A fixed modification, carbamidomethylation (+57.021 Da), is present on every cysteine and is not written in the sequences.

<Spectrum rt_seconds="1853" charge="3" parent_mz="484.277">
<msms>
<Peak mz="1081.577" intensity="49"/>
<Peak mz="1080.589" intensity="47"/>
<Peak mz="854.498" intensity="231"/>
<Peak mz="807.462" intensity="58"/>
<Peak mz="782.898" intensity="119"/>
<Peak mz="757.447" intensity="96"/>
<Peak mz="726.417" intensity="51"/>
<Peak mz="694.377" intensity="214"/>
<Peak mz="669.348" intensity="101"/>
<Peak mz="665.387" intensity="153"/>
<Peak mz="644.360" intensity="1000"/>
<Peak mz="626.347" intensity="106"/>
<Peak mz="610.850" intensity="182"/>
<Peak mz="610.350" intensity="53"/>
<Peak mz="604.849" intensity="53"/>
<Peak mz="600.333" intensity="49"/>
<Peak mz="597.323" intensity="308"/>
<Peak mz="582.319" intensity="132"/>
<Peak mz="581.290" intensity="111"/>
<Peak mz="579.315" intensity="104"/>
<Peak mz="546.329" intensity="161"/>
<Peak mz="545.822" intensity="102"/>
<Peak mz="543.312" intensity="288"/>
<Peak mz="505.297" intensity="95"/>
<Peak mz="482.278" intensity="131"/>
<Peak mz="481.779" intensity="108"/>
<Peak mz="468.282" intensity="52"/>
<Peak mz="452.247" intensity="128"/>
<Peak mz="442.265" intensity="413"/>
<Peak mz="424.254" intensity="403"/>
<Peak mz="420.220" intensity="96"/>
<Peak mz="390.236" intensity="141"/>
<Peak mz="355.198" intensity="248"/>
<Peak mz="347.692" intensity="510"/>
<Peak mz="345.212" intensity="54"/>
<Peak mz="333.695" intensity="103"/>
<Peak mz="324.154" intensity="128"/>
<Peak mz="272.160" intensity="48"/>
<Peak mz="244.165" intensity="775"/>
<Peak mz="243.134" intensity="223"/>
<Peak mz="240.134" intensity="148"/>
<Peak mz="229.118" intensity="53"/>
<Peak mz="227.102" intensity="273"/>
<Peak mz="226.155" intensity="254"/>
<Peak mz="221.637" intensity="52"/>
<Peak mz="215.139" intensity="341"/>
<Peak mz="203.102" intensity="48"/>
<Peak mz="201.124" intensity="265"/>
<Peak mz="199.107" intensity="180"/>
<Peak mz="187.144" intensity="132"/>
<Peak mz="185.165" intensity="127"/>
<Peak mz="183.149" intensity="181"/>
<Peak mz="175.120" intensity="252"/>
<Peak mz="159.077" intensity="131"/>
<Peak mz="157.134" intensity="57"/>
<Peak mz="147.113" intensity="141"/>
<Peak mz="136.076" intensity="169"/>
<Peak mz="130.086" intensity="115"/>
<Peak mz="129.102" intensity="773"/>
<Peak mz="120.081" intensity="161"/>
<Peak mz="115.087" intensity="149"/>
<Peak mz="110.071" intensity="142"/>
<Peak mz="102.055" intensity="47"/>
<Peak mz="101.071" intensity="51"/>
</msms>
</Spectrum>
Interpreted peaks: 102.055 is immonium E; 129.102 is y1-H2O; 130.086 is y1-NH3; 147.113 is y1; 199.107 is int TP; 203.102 is int TT; 215.139 is a2; 221.637 is y4++; 226.155 is y2-H2O; 227.102 is int PE; 243.134 is b2; 244.165 is y2; 272.160 is y5++; 324.154 is int PEP; 345.212 is y3; 347.692 is b6++; 355.198 is int EKP; 424.254 is y4-H2O; 442.265 is y4; 452.247 is int KPEP; 468.282 is b4; 543.312 is y5; 579.315 is b5-H2O; 597.323 is b5; 604.849 is y11++; 626.347 is y6-H2O; 644.360 is y6; 694.377 is b6; 757.447 is y7; 807.462 is b7; 854.498 is y8; 1080.589 is y10
Sequences that fit:
1. LEKPEPITTPTPK, confident
Mods: none
Elemental formula: C66H111N15O21
Calculated monoisotopic mass: 1449.8079 Da
Intensity explained: 66%
Cleavages seen: 11 of 12
Precursor neutral mass: 1449.809 Da
Order taken from the database: L1-E2

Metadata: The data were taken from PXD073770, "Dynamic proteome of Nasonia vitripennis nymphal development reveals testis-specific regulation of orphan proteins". The material is from Nasonia vitripennis. The protein sample was treated with trypsin for digestion. Measured on Q Exactive HF.